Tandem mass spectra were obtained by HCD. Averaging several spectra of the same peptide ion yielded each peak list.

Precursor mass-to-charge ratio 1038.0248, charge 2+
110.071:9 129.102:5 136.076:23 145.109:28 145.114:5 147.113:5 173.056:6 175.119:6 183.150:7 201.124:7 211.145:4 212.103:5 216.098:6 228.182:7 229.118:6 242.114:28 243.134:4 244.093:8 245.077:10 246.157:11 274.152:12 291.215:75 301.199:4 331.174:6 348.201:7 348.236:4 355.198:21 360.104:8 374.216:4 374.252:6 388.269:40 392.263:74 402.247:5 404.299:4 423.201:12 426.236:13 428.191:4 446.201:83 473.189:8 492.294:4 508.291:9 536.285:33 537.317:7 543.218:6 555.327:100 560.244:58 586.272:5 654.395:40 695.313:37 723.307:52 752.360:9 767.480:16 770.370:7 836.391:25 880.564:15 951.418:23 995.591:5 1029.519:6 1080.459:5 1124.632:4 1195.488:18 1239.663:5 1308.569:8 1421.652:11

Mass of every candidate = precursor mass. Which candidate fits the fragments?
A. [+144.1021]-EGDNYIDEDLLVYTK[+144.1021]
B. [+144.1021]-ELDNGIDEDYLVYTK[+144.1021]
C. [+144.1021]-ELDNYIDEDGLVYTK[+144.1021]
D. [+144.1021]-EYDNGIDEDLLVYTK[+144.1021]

A fits best.

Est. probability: 0.99
Identified fragments: y3 (555.327) | b3 (446.201) | y1 (291.215) | y2 (392.263) | b4 (560.244) | b5 (723.307) | y4 (654.395) | a5 (695.313) | intact tag (145.109) | b6 (836.391) | imm. Y (136.076) | b7 (951.418) | b9 (1195.488) | y5 (767.480) | y6 (880.564) | b1 (274.152) | b11 (1421.652) | a1 (246.157) | internal DE (245.077) | internal DED (360.104) | b10 (1308.569) | internal IDED (473.189) | internal ID-CO (201.124) | y3-H2O (537.317) | internal ID (229.118) | p-NH3^2+ (1029.519) | y2-H2O (374.252) | internal GD (173.056) | b2 (331.174) | b4-NH3 (543.218) | y9 (1239.663) | y7 (995.591) | b8 (1080.459) | y8 (1124.632) | b3-H2O (428.191)